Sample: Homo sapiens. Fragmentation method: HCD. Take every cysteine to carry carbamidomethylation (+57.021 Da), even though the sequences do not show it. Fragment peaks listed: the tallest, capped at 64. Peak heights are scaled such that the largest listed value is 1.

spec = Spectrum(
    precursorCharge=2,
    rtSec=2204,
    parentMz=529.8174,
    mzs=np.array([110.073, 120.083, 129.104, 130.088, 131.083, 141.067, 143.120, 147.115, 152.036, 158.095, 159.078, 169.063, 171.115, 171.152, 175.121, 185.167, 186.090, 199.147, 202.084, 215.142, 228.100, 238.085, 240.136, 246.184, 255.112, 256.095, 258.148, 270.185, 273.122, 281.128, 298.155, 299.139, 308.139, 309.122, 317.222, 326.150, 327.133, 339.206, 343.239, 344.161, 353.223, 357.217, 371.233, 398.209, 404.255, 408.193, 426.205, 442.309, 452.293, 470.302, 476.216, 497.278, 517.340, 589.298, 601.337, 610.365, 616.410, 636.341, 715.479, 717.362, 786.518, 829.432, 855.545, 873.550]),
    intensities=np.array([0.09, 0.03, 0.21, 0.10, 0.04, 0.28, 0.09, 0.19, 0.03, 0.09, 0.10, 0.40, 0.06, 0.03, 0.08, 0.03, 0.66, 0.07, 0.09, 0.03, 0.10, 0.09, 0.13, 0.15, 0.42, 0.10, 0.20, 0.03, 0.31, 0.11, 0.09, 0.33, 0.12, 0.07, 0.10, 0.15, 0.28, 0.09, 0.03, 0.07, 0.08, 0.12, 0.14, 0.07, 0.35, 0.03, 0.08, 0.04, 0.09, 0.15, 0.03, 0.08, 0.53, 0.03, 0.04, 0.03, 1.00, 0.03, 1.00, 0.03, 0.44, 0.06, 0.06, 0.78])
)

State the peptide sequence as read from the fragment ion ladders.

The 2+ precursor at m/z 529.8174 corresponds to a neutral mass of 1057.620 Da.

Start at 19.018 (water plus a proton) and follow the y series from the C-terminus:
y1 147.115: +128.097 = K
y2 246.184: +99.069 = V
y3 317.222: +71.038 = A
y4 404.255: +87.033 = S
y5 517.340: +113.085 = L/I
y6 616.410: +99.070 = V
y7 715.479: +99.069 = V
y8 786.518: +71.039 = A
y9 873.550: +87.032 = S
From the last y ion to the whole peptide (MH+): 185.08 = maybe A + N, or G + Q; order not shown

From the N-terminus, the b series, with one proton (1.007) as its origin:
b2 186.090: +185.083 = maybe A + N, or G + Q; order not shown
b3 273.122: +87.032 = S
b4 344.161: +71.039 = A

From these steps alone: <gap 185.083>SAVVLSAVK. L = Leu or Ile.

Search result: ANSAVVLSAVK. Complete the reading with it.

185.083: AN, 185.080 by calculation
Total: 1057.613 Da calculated, 1057.620 Da from the precursor.

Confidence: secure, 99%
Fragment matches:
147.12 → y_1+
246.18 → y_2+
317.22 → y_3+
404.26 → y_4+
517.34 → y_5+
616.41 → y_6+
715.48 → y_7+
786.52 → y_8+
873.55 → y_9+
186.09 → b_2+
273.12 → b_3+
344.16 → b_4+
129.10 → y_1-H2O+
130.09 → y_1-NH3+
855.55 → y_9-H2O+
169.06 → b_2-NH3+
255.11 → b_3-H2O+
256.10 → b_3-NH3+
326.15 → b_4-H2O+
327.13 → b_4-NH3+
426.21 → b_5-NH3+
158.10 → a_2+
131.08 → SA-CO internal
141.07 → SA-H2O internal
143.12 → AV-CO internal
159.08 → SA internal
171.12 → AV internal
171.15 → VV-CO internal
199.15 → VV internal
202.08 → NS internal
240.14 → SAV-H2O internal
258.15 → SAV internal
270.19 → AVV internal
357.22 → SAVV internal
371.23 → VLSA internal